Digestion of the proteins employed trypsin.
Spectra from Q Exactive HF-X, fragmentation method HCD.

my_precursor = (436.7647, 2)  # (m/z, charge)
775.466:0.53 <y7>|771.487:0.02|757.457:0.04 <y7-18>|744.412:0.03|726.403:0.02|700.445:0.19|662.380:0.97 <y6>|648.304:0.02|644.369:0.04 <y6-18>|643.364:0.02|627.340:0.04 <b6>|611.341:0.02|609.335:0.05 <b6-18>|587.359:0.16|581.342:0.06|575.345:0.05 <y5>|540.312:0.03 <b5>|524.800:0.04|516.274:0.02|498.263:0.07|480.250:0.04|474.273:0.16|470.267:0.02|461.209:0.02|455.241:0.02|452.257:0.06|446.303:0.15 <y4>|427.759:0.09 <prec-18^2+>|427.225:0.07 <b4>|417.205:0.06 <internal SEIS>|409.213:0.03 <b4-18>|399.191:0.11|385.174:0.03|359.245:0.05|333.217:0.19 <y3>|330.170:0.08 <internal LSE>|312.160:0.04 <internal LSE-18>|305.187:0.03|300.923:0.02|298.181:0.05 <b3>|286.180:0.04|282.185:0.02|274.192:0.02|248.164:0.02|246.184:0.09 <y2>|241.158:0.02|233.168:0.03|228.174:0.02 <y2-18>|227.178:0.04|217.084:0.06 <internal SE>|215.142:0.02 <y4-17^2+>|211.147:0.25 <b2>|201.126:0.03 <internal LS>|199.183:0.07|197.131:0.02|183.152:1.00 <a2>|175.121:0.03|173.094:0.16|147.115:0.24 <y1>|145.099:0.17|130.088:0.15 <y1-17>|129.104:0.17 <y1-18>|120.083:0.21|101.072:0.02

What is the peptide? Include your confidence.
PLSEISVK, 0.99

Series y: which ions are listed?
y1, y2, y3, y4, y5, y6 and y7.

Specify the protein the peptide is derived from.
Ribose-phosphate pyrophosphokinase (prs, A0AB35G0R1, Leuconostoc gelidum), residues 28 to 35 (shared; other genes: 1).

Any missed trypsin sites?
None were missed.